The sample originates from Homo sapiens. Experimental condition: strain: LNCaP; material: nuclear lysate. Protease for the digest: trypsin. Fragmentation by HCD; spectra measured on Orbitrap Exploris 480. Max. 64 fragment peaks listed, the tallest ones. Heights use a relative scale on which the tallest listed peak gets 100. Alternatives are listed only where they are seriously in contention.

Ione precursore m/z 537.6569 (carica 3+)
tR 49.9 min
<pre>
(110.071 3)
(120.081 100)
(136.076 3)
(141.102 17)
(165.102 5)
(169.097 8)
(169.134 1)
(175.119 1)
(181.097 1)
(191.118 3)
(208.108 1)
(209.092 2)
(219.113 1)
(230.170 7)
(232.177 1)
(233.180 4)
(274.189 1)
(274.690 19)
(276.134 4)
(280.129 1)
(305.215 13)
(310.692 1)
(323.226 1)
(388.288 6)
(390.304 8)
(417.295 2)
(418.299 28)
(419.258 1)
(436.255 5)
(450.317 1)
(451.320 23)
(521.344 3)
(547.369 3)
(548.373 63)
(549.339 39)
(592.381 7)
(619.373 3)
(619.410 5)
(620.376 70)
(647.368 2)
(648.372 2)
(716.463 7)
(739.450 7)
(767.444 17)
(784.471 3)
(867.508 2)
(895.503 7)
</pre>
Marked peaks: 451.32 y1 | 548.37 y2 | 274.69 y2++ | 619.41 y3 | 716.46 y4 | 418.30 b1 | 549.34 b2 | 620.38 b3 | 767.44 b4 | 895.50 b5 | 390.30 a1 | 521.34 a2 | 592.38 a3 | 739.45 a4 | 867.51 a5 | 141.10 int(PA-CO) | 169.10 int(PA) | 191.12 int(AF-CO) | 219.11 int(AF) | 276.13 int(FQ) | 120.08 immonium F | 305.22 cleaved tag
Match: [+304.2071]-LMAFQPAPK[+304.2071] [0.99]
Elemental formula: C63[13C]14H125N13[15N]4O17S | Precursor mass error: -1.4 ppm | Species: Homo sapiens